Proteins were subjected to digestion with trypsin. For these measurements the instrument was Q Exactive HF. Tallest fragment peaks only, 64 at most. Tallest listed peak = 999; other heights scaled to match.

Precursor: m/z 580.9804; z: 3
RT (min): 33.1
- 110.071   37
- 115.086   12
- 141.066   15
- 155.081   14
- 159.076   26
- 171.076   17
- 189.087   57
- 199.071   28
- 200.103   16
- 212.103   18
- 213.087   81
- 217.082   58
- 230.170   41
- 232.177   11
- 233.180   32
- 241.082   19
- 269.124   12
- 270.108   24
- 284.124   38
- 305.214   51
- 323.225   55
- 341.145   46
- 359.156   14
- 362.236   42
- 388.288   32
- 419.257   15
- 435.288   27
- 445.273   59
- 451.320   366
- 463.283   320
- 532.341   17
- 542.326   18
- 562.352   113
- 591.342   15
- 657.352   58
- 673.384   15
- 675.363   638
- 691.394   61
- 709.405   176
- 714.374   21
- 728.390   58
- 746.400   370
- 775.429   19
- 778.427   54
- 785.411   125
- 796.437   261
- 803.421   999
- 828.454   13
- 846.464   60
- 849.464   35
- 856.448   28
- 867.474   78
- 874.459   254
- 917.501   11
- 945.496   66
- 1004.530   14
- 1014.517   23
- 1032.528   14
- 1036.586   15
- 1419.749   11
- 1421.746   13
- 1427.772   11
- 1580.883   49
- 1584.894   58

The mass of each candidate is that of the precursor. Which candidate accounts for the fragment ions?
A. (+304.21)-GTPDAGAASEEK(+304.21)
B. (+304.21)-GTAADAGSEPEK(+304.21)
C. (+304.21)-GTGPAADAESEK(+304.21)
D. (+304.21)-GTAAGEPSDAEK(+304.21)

(A)
How many b and y ions match? 12 for A, 3 for B, 7 for C and 3 for D.

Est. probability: 99%
Fragment ions:
141.066	int(AS-18)
159.076	int(AS)
189.087	int(SE-28)
199.071	int(SE-18)
200.103	int(AGA)
213.087	int(PD)
217.082	int(SE)
284.124	int(PDA)
305.214	tag ion
341.145	int(PDAG)
359.156	int(AASE)
362.236	b1
435.288	a2
445.273	b2-18
451.320	y1
463.283	b2
532.341	a3
542.326	b3-18
562.352	y2-18
657.352	b4-18
675.363	b4
691.394	y3-18
709.405	y3
728.390	b5-18
746.400	b5
775.429	a6
778.427	y4-18
785.411	b6-18
796.437	y4
803.421	b6
846.464	a7
849.464	y5-18
856.448	b7-18
867.474	y5
874.459	b7
917.501	a8
945.496	b8
1004.530	a9
1014.517	b9-18
1032.528	b9